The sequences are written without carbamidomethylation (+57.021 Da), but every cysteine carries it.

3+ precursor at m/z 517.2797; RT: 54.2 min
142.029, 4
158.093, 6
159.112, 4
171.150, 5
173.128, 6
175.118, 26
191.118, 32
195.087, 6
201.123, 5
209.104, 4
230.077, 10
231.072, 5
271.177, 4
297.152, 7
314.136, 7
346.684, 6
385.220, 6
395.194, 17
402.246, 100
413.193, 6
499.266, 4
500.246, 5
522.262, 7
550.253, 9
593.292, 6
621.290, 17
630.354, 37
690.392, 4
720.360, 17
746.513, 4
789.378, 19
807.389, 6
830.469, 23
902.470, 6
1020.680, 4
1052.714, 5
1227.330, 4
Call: AFGHHAVSLLDGGLR
Certainty: very high, 99%
Molecular formula: C69H108N22O19
Theoretical neutral mass: 1548.8161 Da
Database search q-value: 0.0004
Protein: 3-mercaptopyruvate sulfurtransferase (MPST, P25325)
Protein positions: 119-133
Organism: Homo sapiens
Precursor neutral mass: 1548.817 Da
Residues the ladder does not order: A1-H4, L10-D11, G12-L14
What each peak is: 158.093 = y1-NH3+ | 173.128 = SL-CO internal | 175.118 = y1+ | 191.118 = a2+ | 195.087 = GH internal | 201.123 = SL internal | 209.104 = HA internal | 230.077 = DGG internal | 271.177 = y2-NH3+ | 385.220 = y4-NH3+ | 395.194 = b8-H2O++ | 402.246 = y4+ | 413.193 = b4+ | 499.266 = y5-H2O+ | 500.246 = y5-NH3+ | 550.253 = b5+ | 593.292 = a6+ | 621.290 = b6+ | 630.354 = y6+ | 720.360 = b7+ | 789.378 = b8-H2O+ | 807.389 = b8+ | 830.469 = y8+ | 902.470 = b9-H2O+

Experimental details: Taxonomy: Homo sapiens. The protease here was trypsin. Fragmentation was carried out by HCD, with Q Exactive as the instrument.